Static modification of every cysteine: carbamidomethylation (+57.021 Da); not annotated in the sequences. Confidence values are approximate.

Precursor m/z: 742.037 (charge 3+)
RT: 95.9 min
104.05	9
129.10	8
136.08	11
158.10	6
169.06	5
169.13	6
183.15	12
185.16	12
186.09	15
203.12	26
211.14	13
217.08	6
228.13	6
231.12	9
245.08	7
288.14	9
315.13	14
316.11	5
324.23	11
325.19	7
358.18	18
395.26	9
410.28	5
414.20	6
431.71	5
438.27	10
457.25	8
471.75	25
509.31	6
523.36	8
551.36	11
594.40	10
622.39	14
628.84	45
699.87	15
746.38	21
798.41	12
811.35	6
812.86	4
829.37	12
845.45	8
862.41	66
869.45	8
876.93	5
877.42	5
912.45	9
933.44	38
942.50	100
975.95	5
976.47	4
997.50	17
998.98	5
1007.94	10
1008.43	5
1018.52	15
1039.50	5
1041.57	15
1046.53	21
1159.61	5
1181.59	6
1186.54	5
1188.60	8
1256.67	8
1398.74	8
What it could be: {"MVGLAADAADKYPSELSGGMIK": "90%"}
PTMs: none
Monoisotopic mass: 2223.0915 Da
Intensity explained: 16%
Backbone bonds with an ion: 7 of 21
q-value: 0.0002
Order not fixed by the main ion series: M1-V2, A6-K11, P13-I21
Fragment assignments: 104.05 (immonium M) | 129.10 (y1-H2O) | 136.08 (immonium Y) | 203.12 (a2) | 231.12 (b2) | 288.14 (b3) | 876.93 (y17^2) | 877.42 (y17^2 M+1) | 912.45 (y18^2) | 997.50 (y20^2) | 1018.52 (y10) | 1039.50 (b21^2) | 1181.59 (y11)
Further peaks fit a co-eluting peptide: GGLPLLAPM(ox)SEVAGR (2+, m/z 742.40): 228.13 (b3) | 325.19 (b4) | 438.27 (b5) | 551.36 (b6) | 622.39 (b7) | 862.41 (y8) | 933.44 (y9) | 1046.53 (y10) | 1256.67 (y12)

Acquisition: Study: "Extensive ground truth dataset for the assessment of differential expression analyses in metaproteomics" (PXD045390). Enzyme: trypsin. MS/MS on Orbitrap Exploris 480, fragmentation by HCD.